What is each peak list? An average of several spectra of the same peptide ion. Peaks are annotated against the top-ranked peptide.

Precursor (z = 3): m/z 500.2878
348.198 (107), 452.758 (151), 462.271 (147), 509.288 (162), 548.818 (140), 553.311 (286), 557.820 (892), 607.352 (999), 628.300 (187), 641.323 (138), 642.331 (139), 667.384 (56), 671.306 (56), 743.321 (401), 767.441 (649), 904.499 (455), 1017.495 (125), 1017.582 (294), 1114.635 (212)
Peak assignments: 348.198 is internal PLH, 452.758 is y7 2+, 509.288 is y8 2+, 548.818 is y9-H2O 2+, 553.311 is y4, 557.820 is y9 2+, 607.352 is y10 2+, 767.441 is y6, 904.499 is y7, 1017.582 is y8, 1114.635 is y9
Assignment: DGIVPLHTIQLHR - very strong
Modified residues: none | Calculated monoisotopic mass: 1497.8416 Da | Backbone bonds with an ion: 6 of 12 | Residues whose order the peaks leave open: D1-I3, T8-I9, Q10-R13

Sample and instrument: The sample was taken from Zea mays. Peptides were fragmented with CID.